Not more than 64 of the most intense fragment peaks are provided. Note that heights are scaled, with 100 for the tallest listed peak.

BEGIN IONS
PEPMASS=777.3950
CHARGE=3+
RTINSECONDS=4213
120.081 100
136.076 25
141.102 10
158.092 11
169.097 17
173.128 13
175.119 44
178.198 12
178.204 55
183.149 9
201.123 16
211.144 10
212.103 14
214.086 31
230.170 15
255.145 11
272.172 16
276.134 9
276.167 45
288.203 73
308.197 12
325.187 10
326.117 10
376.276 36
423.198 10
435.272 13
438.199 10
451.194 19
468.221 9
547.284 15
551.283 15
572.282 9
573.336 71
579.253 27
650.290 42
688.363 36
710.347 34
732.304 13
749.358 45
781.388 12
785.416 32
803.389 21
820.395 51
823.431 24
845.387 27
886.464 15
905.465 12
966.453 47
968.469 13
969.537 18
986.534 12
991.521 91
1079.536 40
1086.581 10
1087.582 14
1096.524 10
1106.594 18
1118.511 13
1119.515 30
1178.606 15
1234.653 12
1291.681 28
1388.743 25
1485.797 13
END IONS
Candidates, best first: {"FM(ox)PEPNLPPLVLYDDTSLPR": "good", "FMPEP(ox)NLPPLVLYDDTSLPR": "speculative", "FMP(ox)EPNLPPLVLYDDTSLPR": "speculative"}
Mods: oxidation on M2
Theoretical neutral mass: 2329.1664 Da
Backbone bonds with an ion: 12 of 19
Protein's organism: Mus musculus
Precursor neutral mass: 2329.163 Da
Explained peaks (first sequence):
  120.081 imm(F)
  573.336 y5
  966.453 y8
  175.119 y1
  1079.536 y9
  688.363 y6
  1291.681 y11
  845.387 b7
  1388.743 y12
  136.076 imm(Y)
  803.389 y7
  272.172 y2
  551.283 internal PEPNL
  1178.606 y10
  1485.797 y13
  732.304 b6
  308.197 internal LPP
  781.388 b7-CH4SO
  158.092 y1-NH3
  255.145 y2-NH3
  325.187 internal PNL
  438.199 internal PEPN

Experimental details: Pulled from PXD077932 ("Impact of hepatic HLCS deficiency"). Organism: Mus musculus. Recorded for this sample: run type: fraction series; material: liver; genotype: Hlcs floxed; time: 24 h fasted; tmt mix: eGFP-injected control and iCre-injected Hlcs liver knockout; fraction: 16. Digestion was done with trypsin. For these measurements the instrument was Orbitrap Fusion Lumos and fragmentation was done by HCD.